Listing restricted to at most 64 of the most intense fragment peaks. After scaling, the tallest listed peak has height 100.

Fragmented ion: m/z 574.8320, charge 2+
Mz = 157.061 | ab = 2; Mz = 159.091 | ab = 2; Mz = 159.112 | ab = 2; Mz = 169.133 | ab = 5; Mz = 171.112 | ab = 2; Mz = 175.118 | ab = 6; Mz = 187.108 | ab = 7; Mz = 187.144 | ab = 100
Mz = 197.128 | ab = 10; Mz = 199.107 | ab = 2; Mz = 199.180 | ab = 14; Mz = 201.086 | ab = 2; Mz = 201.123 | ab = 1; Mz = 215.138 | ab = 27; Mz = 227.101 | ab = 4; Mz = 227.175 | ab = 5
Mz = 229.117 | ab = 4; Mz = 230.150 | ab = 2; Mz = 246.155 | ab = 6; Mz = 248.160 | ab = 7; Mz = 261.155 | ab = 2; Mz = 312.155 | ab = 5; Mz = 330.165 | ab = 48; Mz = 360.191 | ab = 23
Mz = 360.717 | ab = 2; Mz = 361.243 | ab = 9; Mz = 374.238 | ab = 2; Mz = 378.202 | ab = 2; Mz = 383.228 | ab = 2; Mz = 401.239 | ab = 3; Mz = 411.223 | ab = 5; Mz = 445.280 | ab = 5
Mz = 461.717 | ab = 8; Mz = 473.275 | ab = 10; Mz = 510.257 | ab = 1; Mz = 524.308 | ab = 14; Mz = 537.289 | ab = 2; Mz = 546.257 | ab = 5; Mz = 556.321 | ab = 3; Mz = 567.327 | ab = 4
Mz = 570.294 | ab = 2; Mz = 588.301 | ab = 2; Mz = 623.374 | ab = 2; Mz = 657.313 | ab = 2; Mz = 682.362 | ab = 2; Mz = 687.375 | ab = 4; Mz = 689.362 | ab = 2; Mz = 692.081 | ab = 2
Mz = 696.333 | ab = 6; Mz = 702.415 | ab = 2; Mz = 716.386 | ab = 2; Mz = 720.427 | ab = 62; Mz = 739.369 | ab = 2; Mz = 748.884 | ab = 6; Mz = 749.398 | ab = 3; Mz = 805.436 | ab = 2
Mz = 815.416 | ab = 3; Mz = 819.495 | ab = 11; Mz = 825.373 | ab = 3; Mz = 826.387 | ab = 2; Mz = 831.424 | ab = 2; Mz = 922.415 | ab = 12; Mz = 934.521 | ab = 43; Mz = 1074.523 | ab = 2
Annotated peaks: 187.144 -> a2, 720.427 -> y6, 330.165 -> b3, 934.521 -> y8, 215.138 -> b2, 360.191 -> internal-PVY, 524.308 -> y4, 819.495 -> y7, 197.128 -> b2-H2O, 473.275 -> internal-PVYI, 361.243 -> y3, 248.160 -> y2, 312.155 -> b3-H2O, 411.223 -> b4-H2O, 229.117 -> internal-LD, 623.374 -> y5, 378.202 -> internal-YIT, 360.717 -> y6²⁺, 702.415 -> y6-H2O, 230.150 -> y2-H2O, 201.123 -> internal-LD-CO
Leading candidate: TLDVPVYITK, probability 0.99
Modified residues: none; Formula: C54H89N11O16; Calculated monoisotopic mass: 1147.6489 Da; Intensity explained: 71%; Cleavages seen: 7 of 9; Observed mass: 1147.649 Da

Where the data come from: The sample under study is from Nicotiana benthamiana. The study asks how TOR kinase regulates the chloroplast ppGpp synthase RSH3. Proteomic runs in Nicotiana benthamiana leaves test proximity labelling of proteins by TurboID-LST8 against a TurboID-YFP control (with or without co-expressed RSH3-GFP, 30 min or 2 h biotin). They also map phosphosites on immunoprecipitated RSH3 N-terminal region-GFP after TOR inhibition with AZD-8055 or a mock control. The sample: material: leaf; treatment: vehicle (DMSO). Protein cleavage by trypsin. The spectra come from Q Exactive, and fragmentation was by HCD.